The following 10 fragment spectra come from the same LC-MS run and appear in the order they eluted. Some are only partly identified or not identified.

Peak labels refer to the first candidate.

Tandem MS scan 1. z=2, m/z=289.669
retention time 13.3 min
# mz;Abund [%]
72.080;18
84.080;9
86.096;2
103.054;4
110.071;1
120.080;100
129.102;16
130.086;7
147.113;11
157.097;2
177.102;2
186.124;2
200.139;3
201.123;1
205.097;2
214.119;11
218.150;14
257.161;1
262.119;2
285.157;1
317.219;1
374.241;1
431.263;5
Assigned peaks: nothing assigned
Candidates: none found

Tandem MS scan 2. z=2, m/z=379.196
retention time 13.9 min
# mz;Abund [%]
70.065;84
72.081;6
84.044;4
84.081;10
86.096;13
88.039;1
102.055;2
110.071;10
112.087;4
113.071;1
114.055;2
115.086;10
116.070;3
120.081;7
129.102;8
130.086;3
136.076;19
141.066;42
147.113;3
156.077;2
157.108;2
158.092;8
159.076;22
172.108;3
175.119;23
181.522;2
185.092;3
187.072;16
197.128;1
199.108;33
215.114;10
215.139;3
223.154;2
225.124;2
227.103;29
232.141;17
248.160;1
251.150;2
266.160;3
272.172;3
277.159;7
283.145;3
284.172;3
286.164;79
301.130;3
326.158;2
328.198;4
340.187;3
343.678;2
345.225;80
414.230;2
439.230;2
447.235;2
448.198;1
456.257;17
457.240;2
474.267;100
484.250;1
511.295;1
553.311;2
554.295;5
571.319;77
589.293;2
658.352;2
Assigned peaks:
175.119	y(1)
232.141	y(2)
345.225	y(3)
474.267	y(4)
571.319	y(5)
286.164	y(5)++
343.678	y(6)++
187.072	b(2)
157.108	y(1)-H2O
158.092	y(1)-NH3
215.114	y(2)-NH3
328.198	y(3)-NH3
456.257	y(4)-H2O
457.240	y(4)-NH3
553.311	y(5)-H2O
554.295	y(5)-NH3
277.159	y(5)-H2O++
159.076	a(2)
199.108	int. PE-CO
227.103	int. PE
340.187	int. PEI
70.065	imm(P)
84.044	imm(E-H2O)
86.096	imm(L/I)
88.039	imm(D)
102.055	imm(E)
112.087	imm(R-NH3)
Candidates:
  ADPEIGR | 95%

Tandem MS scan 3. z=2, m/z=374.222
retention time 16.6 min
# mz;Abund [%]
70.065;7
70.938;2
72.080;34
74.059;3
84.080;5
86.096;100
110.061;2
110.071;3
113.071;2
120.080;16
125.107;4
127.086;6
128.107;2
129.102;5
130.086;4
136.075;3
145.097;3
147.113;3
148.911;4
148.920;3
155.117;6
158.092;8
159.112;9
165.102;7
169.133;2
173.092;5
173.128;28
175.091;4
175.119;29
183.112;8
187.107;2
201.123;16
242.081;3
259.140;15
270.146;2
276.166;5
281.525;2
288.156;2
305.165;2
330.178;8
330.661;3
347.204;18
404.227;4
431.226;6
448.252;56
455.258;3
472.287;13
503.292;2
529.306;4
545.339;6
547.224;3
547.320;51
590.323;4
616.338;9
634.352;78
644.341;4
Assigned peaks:
175.119	y(1)
448.252	y(4)
547.320	y(5)
634.352	y(6)
201.123	b(2)
158.092	y(1)-NH3
431.226	y(4)-NH3
529.306	y(5)-H2O
616.338	y(6)-H2O
183.112	b(2)-H2O
173.128	a(2)
159.112	int. SV-CO
187.107	int. SV
72.080	imm(V)
86.096	imm(L/I)
Candidates:
  LSVSVSR | 75%

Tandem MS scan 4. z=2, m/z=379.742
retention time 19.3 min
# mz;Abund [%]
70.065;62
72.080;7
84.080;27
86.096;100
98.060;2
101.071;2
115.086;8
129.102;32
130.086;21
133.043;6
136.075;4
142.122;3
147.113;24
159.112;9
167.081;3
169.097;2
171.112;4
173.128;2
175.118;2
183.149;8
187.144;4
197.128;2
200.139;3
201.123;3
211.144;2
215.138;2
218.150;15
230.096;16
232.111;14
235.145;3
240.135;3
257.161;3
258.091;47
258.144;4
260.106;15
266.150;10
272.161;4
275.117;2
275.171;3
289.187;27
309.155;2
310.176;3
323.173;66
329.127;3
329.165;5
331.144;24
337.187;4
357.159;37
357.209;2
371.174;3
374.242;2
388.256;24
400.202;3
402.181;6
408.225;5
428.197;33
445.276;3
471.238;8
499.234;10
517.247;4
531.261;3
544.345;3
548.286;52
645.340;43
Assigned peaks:
147.113	y(1)
275.171	y(2)
374.242	y(3)
445.276	y(4)
544.345	y(5)
215.138	b(2)
129.102	y(1)-H2O
130.086	y(1)-NH3
257.161	y(2)-H2O
258.144	y(2)-NH3
357.209	y(3)-NH3
197.128	b(2)-H2O
187.144	a(2)
272.161	int. TVA
72.080	imm(V)
84.080	imm(K-NH3)
86.096	imm(L/I)
101.071	imm(Q)
Candidates:
  ITVAVQK | 80%

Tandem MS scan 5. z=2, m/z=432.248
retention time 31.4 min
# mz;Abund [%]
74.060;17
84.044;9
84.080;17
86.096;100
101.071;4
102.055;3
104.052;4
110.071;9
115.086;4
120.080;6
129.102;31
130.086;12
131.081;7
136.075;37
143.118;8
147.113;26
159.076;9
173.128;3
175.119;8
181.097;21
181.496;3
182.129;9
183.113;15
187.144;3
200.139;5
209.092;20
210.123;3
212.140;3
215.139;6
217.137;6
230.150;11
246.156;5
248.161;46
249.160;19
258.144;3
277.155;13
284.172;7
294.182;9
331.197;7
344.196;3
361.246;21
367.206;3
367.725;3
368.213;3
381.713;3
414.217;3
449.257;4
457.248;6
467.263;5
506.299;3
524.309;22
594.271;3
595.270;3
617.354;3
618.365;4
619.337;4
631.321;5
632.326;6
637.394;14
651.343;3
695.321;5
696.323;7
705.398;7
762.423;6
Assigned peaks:
147.113	y(1)
248.161	y(2)
361.246	y(3)
524.309	y(4)
637.394	y(5)
367.725	y(6)++
129.102	y(1)-H2O
130.086	y(1)-NH3
230.150	y(2)-H2O
506.299	y(4)-H2O
209.092	b(2)-H2O
102.055	a(1)
187.144	int. IT-CO
215.139	int. IT
249.160	int. LY-CO
277.155	int. LY
74.060	imm(T)
84.044	imm(E-H2O)
84.080	imm(K-NH3)
86.096	imm(L/I)
136.075	imm(Y)
Candidates:
  EPLYITK | 95%

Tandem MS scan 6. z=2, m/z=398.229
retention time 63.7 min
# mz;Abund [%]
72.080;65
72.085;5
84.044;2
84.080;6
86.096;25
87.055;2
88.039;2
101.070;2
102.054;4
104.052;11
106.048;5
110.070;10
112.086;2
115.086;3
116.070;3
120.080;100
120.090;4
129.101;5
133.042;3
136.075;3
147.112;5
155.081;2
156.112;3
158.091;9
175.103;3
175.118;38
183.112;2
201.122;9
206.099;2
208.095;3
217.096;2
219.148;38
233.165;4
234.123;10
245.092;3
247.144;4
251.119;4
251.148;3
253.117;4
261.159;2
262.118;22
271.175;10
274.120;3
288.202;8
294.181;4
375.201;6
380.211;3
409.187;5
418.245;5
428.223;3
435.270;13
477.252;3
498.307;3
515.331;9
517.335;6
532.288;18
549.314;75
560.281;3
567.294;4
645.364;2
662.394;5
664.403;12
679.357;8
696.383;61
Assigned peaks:
175.118	y(1)
288.202	y(2)
435.270	y(3)
549.314	y(5)
696.383	y(6)
247.144	b(2)
158.091	y(1)-NH3
271.175	y(2)-NH3
418.245	y(3)-NH3
532.288	y(5)-NH3
679.357	y(6)-NH3
219.148	a(2)
233.165	int. FL-CO
261.159	int. FL
262.118	int. FGG
375.201	int. GGFL
409.187	int. FGGF
72.080	imm(V)
86.096	imm(L/I)
112.086	imm(R-NH3)
120.080	imm(F)
Candidates:
  VFGGFLR | 80%

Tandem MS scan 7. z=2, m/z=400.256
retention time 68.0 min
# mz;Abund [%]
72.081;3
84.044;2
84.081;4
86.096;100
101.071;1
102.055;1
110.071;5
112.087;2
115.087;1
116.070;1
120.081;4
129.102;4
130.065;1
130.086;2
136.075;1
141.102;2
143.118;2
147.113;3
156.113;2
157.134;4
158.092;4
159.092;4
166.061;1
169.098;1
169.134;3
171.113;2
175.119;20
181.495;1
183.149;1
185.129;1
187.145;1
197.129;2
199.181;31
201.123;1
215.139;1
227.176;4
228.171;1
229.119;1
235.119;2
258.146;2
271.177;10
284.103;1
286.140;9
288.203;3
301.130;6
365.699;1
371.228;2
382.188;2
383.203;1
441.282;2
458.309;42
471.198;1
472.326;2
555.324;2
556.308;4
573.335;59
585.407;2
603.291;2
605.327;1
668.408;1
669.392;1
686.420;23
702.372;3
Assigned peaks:
175.119	y(1)
288.203	y(2)
458.309	y(4)
573.335	y(5)
686.420	y(6)
227.176	b(2)
158.092	y(1)-NH3
271.177	y(2)-NH3
441.282	y(4)-NH3
555.324	y(5)-H2O
556.308	y(5)-NH3
668.408	y(6)-H2O
669.392	y(6)-NH3
199.181	a(2)
143.118	int. GI-CO
171.113	int. GI
201.123	int. LD-CO
229.119	int. LD
286.140	int. LDG
86.096	imm(L/I)
112.087	imm(R-NH3)
Candidates:
  LLDGILR | 85%

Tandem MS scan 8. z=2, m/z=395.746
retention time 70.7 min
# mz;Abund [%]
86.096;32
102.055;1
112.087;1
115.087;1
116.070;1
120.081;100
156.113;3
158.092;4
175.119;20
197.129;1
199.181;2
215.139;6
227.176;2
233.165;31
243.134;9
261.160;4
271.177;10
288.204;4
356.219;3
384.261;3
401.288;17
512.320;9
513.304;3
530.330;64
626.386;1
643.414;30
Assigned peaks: nothing assigned
Candidates: not identified

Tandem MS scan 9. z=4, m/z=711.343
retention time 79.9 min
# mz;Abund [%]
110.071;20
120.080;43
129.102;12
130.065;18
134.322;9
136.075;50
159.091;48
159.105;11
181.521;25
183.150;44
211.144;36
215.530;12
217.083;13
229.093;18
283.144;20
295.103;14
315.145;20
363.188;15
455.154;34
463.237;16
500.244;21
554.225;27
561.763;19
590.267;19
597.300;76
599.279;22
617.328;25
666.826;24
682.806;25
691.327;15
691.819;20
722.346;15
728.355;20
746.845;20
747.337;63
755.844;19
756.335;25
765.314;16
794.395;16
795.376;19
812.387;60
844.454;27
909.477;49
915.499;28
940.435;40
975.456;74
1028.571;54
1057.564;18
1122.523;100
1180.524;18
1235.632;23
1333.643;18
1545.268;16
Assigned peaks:
363.188	y(3)
500.244	y(4)
597.300	y(5)
812.387	y(7)
975.456	y(8)
1122.523	y(9)
561.763	y(9)++
666.826	y(11)++
691.819	b(12)++
755.844	b(13)++
129.102	y(1)-H2O
794.395	y(7)-H2O
795.376	y(7)-NH3
722.346	y(12)-NH3++
455.154	b(5)-NH3
554.225	b(6)-NH3
765.314	b(8)-H2O
590.267	b(11)-NH3++
682.806	b(12)-H2O++
746.845	b(13)-H2O++
747.337	b(13)-NH3++
183.150	int. PL-CO
211.144	int. PL
217.083	int. SE
229.093	int. GGN
315.145	int. WQ
463.237	int. IYW
110.071	imm(H)
120.080	imm(F)
136.075	imm(Y)
159.091	imm(W)
Candidates:
  QDGGNVPDHIYWQPLFYTNPHSEK | 90%

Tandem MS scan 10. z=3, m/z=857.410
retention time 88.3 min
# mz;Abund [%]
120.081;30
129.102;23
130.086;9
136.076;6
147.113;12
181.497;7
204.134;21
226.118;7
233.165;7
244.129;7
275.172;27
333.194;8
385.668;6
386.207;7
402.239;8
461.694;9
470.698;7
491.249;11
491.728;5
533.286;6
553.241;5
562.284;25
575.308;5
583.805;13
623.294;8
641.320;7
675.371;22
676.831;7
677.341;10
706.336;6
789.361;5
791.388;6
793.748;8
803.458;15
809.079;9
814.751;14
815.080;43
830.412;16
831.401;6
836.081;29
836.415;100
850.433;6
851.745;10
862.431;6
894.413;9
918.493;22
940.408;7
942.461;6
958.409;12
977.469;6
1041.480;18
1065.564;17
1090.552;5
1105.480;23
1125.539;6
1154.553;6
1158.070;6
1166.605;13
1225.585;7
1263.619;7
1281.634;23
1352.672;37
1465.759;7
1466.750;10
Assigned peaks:
147.113	y(1)
204.134	y(2)
275.172	y(3)
491.249	y(5)
562.284	y(6)
791.388	y(8)
129.102	y(1)-H2O
130.086	y(1)-NH3
851.745	precursor-NH3+++
Candidates:
  DNLPSSHQGKTKPEMEQTAESAGK | 85%

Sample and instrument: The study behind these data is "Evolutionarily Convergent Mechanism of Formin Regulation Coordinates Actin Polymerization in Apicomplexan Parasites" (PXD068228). The sample was prepared from Toxoplasma gondii ME49. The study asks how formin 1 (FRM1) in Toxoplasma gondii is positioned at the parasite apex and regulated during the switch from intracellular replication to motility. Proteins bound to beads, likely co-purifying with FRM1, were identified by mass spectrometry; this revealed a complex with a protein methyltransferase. Sample details: strain: ME49; extract: in-gel tryptic digest. Digestion: trypsin. The mass spectrometer was Orbitrap Eclipse.